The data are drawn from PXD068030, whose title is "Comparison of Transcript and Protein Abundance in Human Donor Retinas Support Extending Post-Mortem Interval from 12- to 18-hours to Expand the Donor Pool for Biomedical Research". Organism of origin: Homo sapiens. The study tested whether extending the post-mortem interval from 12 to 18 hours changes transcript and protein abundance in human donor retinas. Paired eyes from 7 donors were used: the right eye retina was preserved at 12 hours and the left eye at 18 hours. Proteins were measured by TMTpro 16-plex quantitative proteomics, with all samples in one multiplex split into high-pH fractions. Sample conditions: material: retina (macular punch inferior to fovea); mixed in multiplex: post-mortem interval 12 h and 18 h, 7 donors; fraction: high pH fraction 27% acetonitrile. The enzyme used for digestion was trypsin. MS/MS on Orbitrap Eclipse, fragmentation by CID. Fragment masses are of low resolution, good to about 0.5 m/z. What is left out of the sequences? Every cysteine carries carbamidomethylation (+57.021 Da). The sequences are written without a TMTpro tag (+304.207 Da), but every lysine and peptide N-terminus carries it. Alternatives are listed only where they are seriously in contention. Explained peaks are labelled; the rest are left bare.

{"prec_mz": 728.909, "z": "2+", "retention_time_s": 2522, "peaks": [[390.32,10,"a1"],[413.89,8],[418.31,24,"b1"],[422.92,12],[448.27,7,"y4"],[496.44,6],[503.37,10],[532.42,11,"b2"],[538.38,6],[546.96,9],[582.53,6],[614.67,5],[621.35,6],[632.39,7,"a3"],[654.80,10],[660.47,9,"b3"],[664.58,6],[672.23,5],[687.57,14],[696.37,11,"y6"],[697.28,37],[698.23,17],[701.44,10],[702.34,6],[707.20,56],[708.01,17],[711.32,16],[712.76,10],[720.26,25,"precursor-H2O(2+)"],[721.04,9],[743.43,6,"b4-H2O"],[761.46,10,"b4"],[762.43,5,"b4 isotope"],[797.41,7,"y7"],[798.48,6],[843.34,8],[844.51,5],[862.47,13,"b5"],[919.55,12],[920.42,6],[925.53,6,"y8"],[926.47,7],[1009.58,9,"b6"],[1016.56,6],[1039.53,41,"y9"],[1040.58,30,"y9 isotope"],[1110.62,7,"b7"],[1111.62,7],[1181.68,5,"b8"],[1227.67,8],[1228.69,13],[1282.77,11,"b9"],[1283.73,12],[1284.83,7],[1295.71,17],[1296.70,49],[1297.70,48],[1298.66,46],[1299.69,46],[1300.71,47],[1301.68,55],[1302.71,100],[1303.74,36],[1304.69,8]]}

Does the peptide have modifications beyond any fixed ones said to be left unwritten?
The answer is no.

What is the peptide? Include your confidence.
LNQTTFTATR (confidence 99%)

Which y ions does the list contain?
y4, y6, y7, y8 and y9.

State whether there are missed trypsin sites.
Count: 0.

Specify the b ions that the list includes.
b1, b2, b3, b4, b5, b6, b7, b8 and b9.